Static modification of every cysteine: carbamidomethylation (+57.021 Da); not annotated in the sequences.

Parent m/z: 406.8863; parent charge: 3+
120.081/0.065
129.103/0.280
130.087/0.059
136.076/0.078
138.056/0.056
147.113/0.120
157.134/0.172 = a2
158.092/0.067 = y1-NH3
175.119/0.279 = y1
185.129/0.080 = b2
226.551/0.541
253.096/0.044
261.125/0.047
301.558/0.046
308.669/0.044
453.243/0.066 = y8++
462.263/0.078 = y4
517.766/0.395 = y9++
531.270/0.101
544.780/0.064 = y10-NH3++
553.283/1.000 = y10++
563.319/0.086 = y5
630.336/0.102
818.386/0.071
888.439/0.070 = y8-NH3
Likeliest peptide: LAERGETSSLR
Posterior probability: 99%
Modifications: none | Formula: C49H87N17O19 | Matched intensity: 59% | Cleavages seen: 6 of 10 | Neutral mass: 1217.637 Da

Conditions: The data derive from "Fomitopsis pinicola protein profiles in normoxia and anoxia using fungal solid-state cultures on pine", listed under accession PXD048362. The sample derives from Fomitopsis pinicola. Proteolytic enzyme: trypsin. Acquisition was done on Orbitrap Exploris 480.